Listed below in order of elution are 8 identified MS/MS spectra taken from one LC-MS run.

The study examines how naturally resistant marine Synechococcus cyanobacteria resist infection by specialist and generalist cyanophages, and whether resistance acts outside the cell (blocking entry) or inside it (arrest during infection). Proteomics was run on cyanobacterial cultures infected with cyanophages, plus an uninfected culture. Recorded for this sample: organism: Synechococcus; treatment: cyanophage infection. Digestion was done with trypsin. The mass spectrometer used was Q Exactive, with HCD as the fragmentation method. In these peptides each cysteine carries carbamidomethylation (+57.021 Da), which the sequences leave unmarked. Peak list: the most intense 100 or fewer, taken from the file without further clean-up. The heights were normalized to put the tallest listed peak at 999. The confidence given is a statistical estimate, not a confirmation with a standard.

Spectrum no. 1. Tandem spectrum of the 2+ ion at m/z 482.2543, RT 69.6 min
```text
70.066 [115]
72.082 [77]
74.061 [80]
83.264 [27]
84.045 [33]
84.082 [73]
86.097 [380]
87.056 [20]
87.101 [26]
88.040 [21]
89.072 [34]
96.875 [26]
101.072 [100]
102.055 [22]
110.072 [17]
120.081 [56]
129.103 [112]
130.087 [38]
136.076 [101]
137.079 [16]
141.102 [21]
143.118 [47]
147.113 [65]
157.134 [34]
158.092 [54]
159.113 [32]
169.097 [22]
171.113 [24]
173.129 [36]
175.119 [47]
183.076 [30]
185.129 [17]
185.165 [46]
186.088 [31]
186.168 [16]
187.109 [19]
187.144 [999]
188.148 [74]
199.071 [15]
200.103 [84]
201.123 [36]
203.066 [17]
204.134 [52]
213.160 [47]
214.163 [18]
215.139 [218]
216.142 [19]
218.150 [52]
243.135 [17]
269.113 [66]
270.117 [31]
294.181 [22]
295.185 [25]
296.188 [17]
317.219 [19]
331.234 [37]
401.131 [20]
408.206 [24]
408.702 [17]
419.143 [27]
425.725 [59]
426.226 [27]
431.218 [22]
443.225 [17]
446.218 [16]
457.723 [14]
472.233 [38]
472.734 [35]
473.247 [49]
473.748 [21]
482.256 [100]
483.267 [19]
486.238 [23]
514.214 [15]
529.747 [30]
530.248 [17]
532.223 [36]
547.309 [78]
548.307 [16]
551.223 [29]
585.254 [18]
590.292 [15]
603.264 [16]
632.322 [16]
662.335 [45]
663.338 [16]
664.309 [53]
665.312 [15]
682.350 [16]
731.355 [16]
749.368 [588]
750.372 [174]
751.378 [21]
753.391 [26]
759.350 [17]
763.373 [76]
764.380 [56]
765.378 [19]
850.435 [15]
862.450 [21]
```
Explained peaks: a1 = 74.061, immonium E-H2O = 84.045, immonium K-NH3 = 84.082, immonium L/I = 86.097, immonium L/I iso1 = 87.101, immonium D = 88.040, immonium E = 102.055, y1-H2O = 129.103, y1-NH3 = 130.087, y1 = 147.113, int(LA-CO) = 157.134, int(LA) = 185.129, a2 = 187.144, a2 iso1 = 188.148, y2-NH3 = 201.123, int(SD) = 203.066, b2 = 215.139, b2 iso1 = 216.142, y2 = 218.150, int(EL) = 243.135, y3 = 331.234, int(SDSE) = 419.143, p-H2O²⁺ = 473.247, p-H2O²⁺ iso1 = 473.748, p²⁺ = 482.256, y5 = 547.309, y5 iso1 = 548.307, y6 = 662.335, y6 iso1 = 663.338, y7-H2O = 731.355, y7 = 749.368, y7 iso1 = 750.372, y7 iso2 = 751.378, y8 = 862.450
Leading candidate: TLSDSELAK
P(correct): 99%

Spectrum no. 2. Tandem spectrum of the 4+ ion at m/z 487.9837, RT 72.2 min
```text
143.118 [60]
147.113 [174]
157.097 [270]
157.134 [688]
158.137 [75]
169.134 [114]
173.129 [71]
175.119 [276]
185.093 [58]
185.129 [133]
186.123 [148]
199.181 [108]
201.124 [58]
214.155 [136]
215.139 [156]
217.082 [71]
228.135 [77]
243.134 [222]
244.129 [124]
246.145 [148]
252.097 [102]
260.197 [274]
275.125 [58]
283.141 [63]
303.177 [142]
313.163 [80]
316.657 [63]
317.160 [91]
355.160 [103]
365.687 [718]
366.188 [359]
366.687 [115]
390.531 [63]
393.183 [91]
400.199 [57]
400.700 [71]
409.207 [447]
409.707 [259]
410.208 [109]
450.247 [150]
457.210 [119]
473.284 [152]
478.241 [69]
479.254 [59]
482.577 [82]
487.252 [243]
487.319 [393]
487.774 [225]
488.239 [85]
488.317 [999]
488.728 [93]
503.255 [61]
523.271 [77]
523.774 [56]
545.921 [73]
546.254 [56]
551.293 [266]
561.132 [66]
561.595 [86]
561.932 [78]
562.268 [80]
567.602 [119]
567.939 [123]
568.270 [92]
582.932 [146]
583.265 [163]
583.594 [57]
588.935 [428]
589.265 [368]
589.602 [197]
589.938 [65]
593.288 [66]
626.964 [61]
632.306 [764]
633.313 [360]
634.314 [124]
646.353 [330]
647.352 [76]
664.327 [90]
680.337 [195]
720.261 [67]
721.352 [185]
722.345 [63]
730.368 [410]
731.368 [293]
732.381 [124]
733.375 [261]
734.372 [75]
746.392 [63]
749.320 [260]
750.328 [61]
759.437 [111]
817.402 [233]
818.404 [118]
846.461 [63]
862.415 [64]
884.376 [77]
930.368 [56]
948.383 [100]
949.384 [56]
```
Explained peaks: y1 = 147.113, a2 = 157.134, a2 iso1 = 158.137, b2 = 185.129, y5²⁺ = 316.657, int(PEQ) = 355.160, y7-NH3²⁺ = 400.700, y9²⁺ = 523.271, y9²⁺ iso1 = 523.774, y14³⁺ = 545.921, y14³⁺ iso1 = 546.254, y15³⁺ = 588.935, y15³⁺ iso1 = 589.265, y15³⁺ iso2 = 589.602, y15³⁺ iso3 = 589.938, y5 = 632.306
Leading candidate: AIEM[Oxidation]GRDDLDGKPEQMK
P(correct): 90%
Further peaks fit a co-eluting peptide: GVSPCGLGAR (2+, m/z 487.25): b2 = 157.097, y1 = 175.119, b3 = 244.129, y3 = 303.177, y5 = 473.284, y6 = 633.313, y7 = 730.368, y8 = 817.402

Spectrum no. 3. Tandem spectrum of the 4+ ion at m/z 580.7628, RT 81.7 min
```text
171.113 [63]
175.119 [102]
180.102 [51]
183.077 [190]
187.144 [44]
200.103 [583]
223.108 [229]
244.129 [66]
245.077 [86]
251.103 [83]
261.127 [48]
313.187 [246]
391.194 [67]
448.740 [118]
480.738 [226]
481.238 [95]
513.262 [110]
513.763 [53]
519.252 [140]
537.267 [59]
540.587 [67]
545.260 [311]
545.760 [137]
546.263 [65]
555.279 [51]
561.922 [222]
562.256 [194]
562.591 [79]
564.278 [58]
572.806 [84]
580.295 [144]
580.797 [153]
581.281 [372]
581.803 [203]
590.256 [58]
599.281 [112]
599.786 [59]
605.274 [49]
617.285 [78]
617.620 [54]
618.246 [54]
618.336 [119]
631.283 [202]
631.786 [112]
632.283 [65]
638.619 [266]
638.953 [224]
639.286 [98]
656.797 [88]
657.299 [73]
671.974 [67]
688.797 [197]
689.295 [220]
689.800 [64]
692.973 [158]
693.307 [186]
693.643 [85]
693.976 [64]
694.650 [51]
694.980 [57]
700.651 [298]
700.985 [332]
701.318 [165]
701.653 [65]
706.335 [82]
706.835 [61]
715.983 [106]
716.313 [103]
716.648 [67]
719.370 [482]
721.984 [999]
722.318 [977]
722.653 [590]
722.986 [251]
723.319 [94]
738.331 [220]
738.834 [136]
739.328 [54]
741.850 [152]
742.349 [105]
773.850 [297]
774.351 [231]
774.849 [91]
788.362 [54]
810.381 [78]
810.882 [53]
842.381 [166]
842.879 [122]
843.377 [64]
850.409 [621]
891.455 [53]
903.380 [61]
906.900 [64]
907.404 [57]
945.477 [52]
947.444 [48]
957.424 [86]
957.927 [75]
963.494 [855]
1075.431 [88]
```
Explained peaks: y1 = 175.119, b3 = 244.129, y9-CH4SO²⁺ = 448.740, y9²⁺ = 480.738, y9²⁺ iso1 = 481.238, y10-CH4SO²⁺ = 513.262, y10-CH4SO²⁺ iso1 = 513.763, y10²⁺ = 545.260, y10²⁺ iso1 = 545.760, y10²⁺ iso2 = 546.263, y16³⁺ = 561.922, y16³⁺ iso1 = 562.256, y16³⁺ iso2 = 562.591, y12-CH4SO²⁺ = 599.281, y12-CH4SO²⁺ iso1 = 599.786, y12²⁺ = 631.283, y12²⁺ iso1 = 631.786, y12²⁺ iso2 = 632.283, y18³⁺ = 638.619, y18³⁺ iso1 = 638.953, y18³⁺ iso2 = 639.286, y13-CH4SO²⁺ = 656.797, y13-CH4SO²⁺ iso1 = 657.299, y13²⁺ = 688.797, y13²⁺ iso1 = 689.295, y13²⁺ iso2 = 689.800, y19³⁺ = 692.973, y19³⁺ iso1 = 693.307, y19³⁺ iso2 = 693.643, y19³⁺ iso3 = 693.976, y14-CH4SO²⁺ = 706.335, y14-CH4SO²⁺ iso1 = 706.835, b21³⁺ = 715.983, b21³⁺ iso1 = 716.313, b21³⁺ iso2 = 716.648, y20³⁺ = 721.984, y20³⁺ iso1 = 722.318, y20³⁺ iso2 = 722.653, y20³⁺ iso3 = 722.986, y14²⁺ = 738.331, y14²⁺ iso1 = 738.834, y15-CH4SO²⁺ = 741.850, y15-CH4SO²⁺ iso1 = 742.349, y15²⁺ = 773.850, y15²⁺ iso1 = 774.351, y15²⁺ iso2 = 774.849, y16-CH4SO²⁺ = 810.381, y16-CH4SO²⁺ iso1 = 810.882, y16²⁺ = 842.381, y16²⁺ iso1 = 842.879, y16²⁺ iso2 = 843.377, y17²⁺ = 906.900, y17²⁺ iso1 = 907.404, y18²⁺ = 957.424, y18²⁺ iso1 = 957.927
Leading candidate: GVSYTEHAVDGDEPGRDAM[Oxidation]AAR
P(correct): 99%

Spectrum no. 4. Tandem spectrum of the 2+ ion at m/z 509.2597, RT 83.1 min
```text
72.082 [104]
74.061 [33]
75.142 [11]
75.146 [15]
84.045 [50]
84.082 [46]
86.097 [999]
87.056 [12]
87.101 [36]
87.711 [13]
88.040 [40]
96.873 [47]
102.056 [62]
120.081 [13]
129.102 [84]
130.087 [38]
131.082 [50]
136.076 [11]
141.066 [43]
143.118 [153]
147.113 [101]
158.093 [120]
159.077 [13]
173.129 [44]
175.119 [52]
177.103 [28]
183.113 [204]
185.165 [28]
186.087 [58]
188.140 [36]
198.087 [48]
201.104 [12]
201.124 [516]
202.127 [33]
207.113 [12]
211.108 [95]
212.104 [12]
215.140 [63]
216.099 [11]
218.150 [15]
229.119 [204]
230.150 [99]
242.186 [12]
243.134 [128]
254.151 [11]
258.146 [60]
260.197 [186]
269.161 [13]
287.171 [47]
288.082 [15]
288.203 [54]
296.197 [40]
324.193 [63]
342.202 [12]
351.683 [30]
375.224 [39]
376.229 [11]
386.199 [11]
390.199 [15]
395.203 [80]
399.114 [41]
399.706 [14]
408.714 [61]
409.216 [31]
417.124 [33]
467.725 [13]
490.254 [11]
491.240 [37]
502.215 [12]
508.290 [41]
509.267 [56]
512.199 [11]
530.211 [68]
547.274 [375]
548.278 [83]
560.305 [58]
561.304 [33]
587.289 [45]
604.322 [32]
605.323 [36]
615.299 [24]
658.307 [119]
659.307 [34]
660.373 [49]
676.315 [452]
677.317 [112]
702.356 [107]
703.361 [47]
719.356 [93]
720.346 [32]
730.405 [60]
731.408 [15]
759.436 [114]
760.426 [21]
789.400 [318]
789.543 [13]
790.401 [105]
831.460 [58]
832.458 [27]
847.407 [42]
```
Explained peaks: immonium V = 72.082, immonium E-H2O = 84.045, immonium K-NH3 = 84.082, immonium L/I = 86.097, immonium L/I iso1 = 87.101, immonium D = 88.040, a1 = 102.056, y1-H2O = 129.102, y1-NH3 = 130.087, y1 = 147.113, a2 = 201.124, a2 iso1 = 202.127, b2-H2O = 211.108, int(IE-CO) = 215.140, b2 = 229.119, y2-H2O = 242.186, int(IE) = 243.134, y2 = 260.197, int(GDD) = 288.082, b3-H2O = 324.193, b3 = 342.202, y3 = 375.224, y3 iso1 = 376.229, y7-H2O²⁺ = 386.199, y7²⁺ = 395.203, int(EGDD) = 417.124, y4 = 490.254, y5 = 547.274, y5 iso1 = 548.278, y6-H2O = 658.307, y6-H2O iso1 = 659.307, y6 = 676.315, y6 iso1 = 677.317, y7 = 789.400, y7 iso1 = 790.401
Leading candidate: EVIEGDDLK
P(correct): 99%

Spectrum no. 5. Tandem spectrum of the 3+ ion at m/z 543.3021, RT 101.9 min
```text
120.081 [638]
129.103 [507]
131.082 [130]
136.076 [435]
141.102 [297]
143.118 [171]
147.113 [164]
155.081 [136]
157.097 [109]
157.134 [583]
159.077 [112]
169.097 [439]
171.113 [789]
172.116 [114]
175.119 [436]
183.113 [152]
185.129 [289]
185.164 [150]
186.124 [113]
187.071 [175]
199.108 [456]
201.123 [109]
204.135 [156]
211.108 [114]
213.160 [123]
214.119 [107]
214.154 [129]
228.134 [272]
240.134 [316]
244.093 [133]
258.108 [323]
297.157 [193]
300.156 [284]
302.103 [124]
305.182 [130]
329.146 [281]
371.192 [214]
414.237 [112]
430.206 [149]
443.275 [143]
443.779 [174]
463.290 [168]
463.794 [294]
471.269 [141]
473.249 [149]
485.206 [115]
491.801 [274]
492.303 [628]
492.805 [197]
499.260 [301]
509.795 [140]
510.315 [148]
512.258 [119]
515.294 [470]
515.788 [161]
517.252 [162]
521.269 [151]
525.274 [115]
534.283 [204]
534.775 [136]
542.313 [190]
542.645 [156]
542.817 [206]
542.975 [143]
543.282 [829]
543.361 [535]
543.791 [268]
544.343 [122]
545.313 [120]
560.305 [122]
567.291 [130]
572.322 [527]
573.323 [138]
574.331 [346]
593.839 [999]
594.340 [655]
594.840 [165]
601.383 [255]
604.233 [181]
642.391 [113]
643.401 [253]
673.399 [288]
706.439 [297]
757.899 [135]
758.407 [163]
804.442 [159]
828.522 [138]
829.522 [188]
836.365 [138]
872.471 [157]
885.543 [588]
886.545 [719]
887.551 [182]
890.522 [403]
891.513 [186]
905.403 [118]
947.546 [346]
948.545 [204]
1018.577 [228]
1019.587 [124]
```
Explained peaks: a2 = 157.134, y1 = 175.119, b2 = 185.129, int(AAP) = 240.134, int(DAA) = 258.108, int(PAAG) = 297.157, b3 = 300.156, b4 = 371.192, y4-H2O = 492.303, y10²⁺ = 509.795, y4 = 510.315, b6-H2O = 521.269, y11²⁺ = 545.313, y12²⁺ = 593.839, y12²⁺ iso1 = 594.340, y12²⁺ iso2 = 594.840, y6 = 706.439, y8 = 890.522, y9 = 947.546, y9 iso1 = 948.545, y10 = 1018.577, y10 iso1 = 1019.587
Leading candidate: ALDAAPAAGPSPVVVHR
P(correct): 99%
Further peaks fit a co-eluting peptide: GVKEPQTSMVNSVVR (3+, m/z 544.29): b2 = 157.097, b4 = 414.237, y5 = 574.331, y6 = 673.399, y7 = 804.442

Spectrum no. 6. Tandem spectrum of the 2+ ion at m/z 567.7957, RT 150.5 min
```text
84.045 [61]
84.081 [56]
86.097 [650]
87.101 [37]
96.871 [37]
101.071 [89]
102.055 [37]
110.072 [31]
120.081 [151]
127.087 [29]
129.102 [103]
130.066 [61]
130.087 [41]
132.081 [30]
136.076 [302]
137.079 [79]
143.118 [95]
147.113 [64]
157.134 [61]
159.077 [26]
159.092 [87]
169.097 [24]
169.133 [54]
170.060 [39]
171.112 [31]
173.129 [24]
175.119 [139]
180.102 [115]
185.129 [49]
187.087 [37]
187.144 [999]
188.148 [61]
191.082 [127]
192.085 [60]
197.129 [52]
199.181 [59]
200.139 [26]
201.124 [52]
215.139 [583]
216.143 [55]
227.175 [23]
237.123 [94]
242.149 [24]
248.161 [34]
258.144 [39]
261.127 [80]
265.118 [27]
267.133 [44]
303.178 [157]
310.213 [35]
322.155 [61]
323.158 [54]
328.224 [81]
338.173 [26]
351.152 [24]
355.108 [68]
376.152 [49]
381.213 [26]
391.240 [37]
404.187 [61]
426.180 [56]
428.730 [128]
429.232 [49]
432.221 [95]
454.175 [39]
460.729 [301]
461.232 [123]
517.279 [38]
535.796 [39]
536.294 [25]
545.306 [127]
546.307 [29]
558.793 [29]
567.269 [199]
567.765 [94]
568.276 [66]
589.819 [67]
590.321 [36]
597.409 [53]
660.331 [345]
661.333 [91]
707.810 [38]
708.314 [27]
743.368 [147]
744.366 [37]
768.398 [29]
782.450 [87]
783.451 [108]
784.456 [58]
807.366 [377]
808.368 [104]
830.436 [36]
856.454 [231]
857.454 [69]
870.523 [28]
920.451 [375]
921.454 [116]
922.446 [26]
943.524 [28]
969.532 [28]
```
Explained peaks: immonium E-H2O = 84.045, immonium L/I = 86.097, immonium L/I iso1 = 87.101, immonium Q = 101.071, immonium E = 102.055, y1 = 175.119, a2 = 187.144, a2 iso1 = 188.148, b2-H2O = 197.129, int(LL-CO) = 199.181, b2 = 215.139, b2 iso1 = 216.143, int(LL) = 227.175, int(LM[Oxidation]) = 261.127, y2 = 303.178, b3-H2O = 310.213, y5-NH3²⁺ = 322.155, b3 = 328.224, int(LM[Oxidation]D) = 376.152, y6²⁺ = 404.187, y7-CH4SO²⁺ = 428.730, y7-CH4SO²⁺ iso1 = 429.232, y3 = 432.221, y7²⁺ = 460.729, y7²⁺ iso1 = 461.232, p-CH4SO²⁺ = 535.796, p-CH4SO²⁺ iso1 = 536.294, y4 = 545.306, y4 iso1 = 546.307, p-H2O²⁺ = 558.793, y5 = 660.331, y5 iso1 = 661.333, y6-CH4SO = 743.368, y6-CH4SO iso1 = 744.366, y6 = 807.366, y6 iso1 = 808.368, y7-CH4SO = 856.454, y7-CH4SO iso1 = 857.454, y7 = 920.451, y7 iso1 = 921.454, y8-CH4SO = 969.532
Leading candidate: TLLM[Oxidation]DLEQR
P(correct): 99%

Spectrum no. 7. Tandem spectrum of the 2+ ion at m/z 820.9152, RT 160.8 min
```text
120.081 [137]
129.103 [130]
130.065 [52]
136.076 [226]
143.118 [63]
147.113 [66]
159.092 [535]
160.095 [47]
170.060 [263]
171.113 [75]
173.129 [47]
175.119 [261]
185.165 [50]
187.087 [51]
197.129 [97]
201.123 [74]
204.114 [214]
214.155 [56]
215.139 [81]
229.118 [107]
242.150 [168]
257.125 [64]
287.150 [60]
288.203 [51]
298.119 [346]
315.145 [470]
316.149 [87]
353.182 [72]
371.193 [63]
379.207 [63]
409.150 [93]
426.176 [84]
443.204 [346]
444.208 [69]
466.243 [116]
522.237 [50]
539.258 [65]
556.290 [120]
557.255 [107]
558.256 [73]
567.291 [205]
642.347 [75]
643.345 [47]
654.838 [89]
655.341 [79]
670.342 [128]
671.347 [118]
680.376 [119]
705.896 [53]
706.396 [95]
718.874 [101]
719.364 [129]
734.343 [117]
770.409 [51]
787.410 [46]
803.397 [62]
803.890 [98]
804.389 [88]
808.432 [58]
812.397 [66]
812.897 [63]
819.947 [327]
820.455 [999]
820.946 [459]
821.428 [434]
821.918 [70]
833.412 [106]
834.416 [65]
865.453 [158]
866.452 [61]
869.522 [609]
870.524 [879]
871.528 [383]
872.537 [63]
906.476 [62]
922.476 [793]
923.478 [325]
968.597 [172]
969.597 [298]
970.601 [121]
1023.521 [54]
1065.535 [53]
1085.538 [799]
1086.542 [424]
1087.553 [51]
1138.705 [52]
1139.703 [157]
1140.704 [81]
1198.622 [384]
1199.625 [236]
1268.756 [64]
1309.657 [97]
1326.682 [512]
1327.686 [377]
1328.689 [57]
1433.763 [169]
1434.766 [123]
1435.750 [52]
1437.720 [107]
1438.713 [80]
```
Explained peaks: immonium F = 120.081, immonium Y = 136.076, immonium W = 159.092, immonium W iso1 = 160.095, y1 = 175.119, int(IT-H2O) = 197.129, int(QL-CO) = 214.155, int(IT) = 215.139, int(QL) = 242.150, int(QQ) = 257.125, a2 = 287.150, b2-NH3 = 298.119, b2 = 315.145, b2 iso1 = 316.149, y3 = 379.207, b3-NH3 = 426.176, b3 = 443.204, b3 iso1 = 444.208, y4 = 466.243, b4-NH3 = 539.258, b4 = 556.290, y5 = 567.291, y12-H2O²⁺ = 654.838, y12-H2O²⁺ iso1 = 655.341, y6 = 680.376, y13-H2O²⁺ = 718.874, y7 = 808.432, p-NH3²⁺ = 812.397, p-NH3²⁺ iso1 = 812.897, y8 = 865.453, y8 iso1 = 866.452, y9 = 922.476, y9 iso1 = 923.478, y10 = 1085.538, y10 iso1 = 1086.542, y10 iso2 = 1087.553, y11 = 1198.622, y11 iso1 = 1199.625, y12-NH3 = 1309.657, y12 = 1326.682, y12 iso1 = 1327.686, y12 iso2 = 1328.689, y13-NH3 = 1437.720, y13-NH3 iso1 = 1438.713
Leading candidate: WQQLYGGQITSGFR
P(correct): 99%

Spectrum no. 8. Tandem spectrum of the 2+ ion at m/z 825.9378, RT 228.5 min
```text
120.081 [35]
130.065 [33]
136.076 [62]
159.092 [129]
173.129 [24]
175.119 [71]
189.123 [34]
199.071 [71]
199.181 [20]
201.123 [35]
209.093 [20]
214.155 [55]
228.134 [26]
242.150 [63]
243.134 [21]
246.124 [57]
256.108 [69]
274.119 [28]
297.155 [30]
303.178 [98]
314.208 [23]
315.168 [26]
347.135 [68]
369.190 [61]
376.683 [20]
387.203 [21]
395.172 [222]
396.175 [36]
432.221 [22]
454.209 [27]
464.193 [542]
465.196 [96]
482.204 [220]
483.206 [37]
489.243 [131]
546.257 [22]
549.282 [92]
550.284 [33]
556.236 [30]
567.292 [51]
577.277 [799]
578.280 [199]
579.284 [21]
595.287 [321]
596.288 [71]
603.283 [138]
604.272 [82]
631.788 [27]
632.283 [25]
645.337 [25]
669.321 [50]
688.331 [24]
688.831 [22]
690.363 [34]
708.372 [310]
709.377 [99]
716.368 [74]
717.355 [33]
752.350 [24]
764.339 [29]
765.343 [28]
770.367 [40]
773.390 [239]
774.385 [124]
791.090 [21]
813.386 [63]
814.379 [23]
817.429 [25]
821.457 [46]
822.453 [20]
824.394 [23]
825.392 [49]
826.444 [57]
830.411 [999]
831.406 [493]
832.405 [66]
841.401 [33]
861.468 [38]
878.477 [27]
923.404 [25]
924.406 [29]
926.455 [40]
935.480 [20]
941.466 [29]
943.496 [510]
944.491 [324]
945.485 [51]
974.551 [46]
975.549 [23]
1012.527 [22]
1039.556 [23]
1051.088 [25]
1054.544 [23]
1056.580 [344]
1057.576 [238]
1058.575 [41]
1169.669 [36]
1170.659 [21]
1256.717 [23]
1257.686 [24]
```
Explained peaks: immonium W = 159.092, int(SL-CO) = 173.129, y1 = 175.119, int(SL) = 201.123, b2 = 209.093, int(LN) = 228.134, int(WS-CO) = 246.124, int(WS-H2O) = 256.108, int(WS) = 274.119, y2 = 303.178, int(SLL) = 314.208, y7²⁺ = 387.203, b3 = 395.172, b3 iso1 = 396.175, y3 = 432.221, a4 = 454.209, b4-H2O = 464.193, b4-H2O iso1 = 465.196, b4 = 482.204, b4 iso1 = 483.206, y4 = 489.243, a5 = 567.292, b5-H2O = 577.277, b5-H2O iso1 = 578.280, b5-H2O iso2 = 579.284, b5 = 595.287, b5 iso1 = 596.288, y5 = 603.283, b6-H2O = 690.363, b6 = 708.372, b6 iso1 = 709.377, y6 = 716.368, y7 = 773.390, y8-NH3 = 813.386, b7 = 821.457, b7 iso1 = 822.453, y8 = 830.411, b8 = 878.477, y9 = 943.496, y9 iso1 = 944.491, y10-NH3 = 1039.556, y10 = 1056.580, y10 iso1 = 1057.576, y10 iso2 = 1058.575, y11 = 1169.669
Leading candidate: [Gln->pyro-Glu]-QPWSLLLGGLNGEQR
P(correct): 99%